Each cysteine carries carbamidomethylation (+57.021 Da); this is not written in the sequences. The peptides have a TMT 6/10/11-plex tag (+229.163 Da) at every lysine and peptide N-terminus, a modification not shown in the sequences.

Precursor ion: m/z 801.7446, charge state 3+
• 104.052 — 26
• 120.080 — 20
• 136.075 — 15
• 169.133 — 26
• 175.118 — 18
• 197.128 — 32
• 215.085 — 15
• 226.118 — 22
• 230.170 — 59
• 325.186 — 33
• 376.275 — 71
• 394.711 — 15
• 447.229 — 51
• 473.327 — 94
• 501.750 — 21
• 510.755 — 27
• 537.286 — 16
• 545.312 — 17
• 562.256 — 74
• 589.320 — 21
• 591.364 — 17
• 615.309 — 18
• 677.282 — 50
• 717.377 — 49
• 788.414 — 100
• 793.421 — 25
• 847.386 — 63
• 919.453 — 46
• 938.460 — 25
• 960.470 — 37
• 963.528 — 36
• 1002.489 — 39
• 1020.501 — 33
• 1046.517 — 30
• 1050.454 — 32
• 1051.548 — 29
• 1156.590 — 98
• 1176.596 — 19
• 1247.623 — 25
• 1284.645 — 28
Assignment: IMDQAMTVGAPVIGLN(deam)DSGGAR, confident, 99%
Formula: C98[13C]4H172N27[15N]O34S2 | Mass error: -0.7 ppm | Share of listed intensity explained: 64% | Cleavages seen: 14 of 21 | Protein: Propionyl-CoA carboxylase beta chain, mitochondrial (PCCB, A0ABI7ZH36)
Ions assigned: 175.118 is y1, 447.229 is y5, 562.256 is y6, 677.282 is y7, 847.386 is y9, 960.470 is y10, 1156.590 is y12, 1284.645 is y14, 589.320 is b3, 717.377 is b4, 788.414 is b5, 919.453 is b6, 1020.501 is b7, 1176.596 is b9, 1247.623 is b10, 1002.489 is b7-H2O, 169.133 is internal PV-CO, 197.128 is internal PV, 226.118 is internal GAP, 325.186 is internal VGAP, 104.052 is M immonium, 230.170 is intact tag

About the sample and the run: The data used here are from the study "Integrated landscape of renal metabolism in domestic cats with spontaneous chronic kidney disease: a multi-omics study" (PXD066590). Source organism: Felis catus. Sample details: material: kidney cortex. Protein cleavage by trypsin. The mass spectrometer was Orbitrap Fusion Lumos.